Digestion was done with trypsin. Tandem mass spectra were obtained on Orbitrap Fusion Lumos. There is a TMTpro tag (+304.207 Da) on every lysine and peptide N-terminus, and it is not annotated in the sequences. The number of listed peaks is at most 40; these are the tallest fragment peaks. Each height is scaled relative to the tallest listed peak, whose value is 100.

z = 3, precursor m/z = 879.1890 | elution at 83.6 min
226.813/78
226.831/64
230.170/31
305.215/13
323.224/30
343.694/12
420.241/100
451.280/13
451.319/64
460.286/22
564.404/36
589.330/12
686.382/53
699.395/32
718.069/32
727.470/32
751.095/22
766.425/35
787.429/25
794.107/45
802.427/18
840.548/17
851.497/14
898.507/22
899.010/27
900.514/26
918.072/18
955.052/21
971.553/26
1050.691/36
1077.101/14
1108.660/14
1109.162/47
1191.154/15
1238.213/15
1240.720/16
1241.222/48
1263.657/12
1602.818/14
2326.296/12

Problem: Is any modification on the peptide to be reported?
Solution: Nope.

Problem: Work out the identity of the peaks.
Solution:
m/z 420.241: b(1)
m/z 451.319: y(1)
m/z 564.404: y(2)
m/z 1050.691: y(6)
m/z 699.395: b(7)++
m/z 727.470: y(3)
m/z 899.010: b(11)++ isotope
m/z 898.507: b(11)++
m/z 955.052: b(12)++
m/z 802.427: b(5)
m/z 840.548: y(4)
m/z 1108.660: y(14)++
m/z 305.215: intact tag

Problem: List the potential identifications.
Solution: DPAVDKYSTPLLYLK
Match probability: 0.99

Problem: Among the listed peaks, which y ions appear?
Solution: y1, y2, y3, y4, y6 and y14.

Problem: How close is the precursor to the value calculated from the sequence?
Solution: Calculation gives m/z 879.1891, hence an error of -0.1 ppm.

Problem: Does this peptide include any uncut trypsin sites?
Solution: The sequence shows 1: after K6.

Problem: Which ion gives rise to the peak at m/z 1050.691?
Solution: mz=1050.691; ion=y(6); description=the last 6 residues (PLLYLK), charge 1+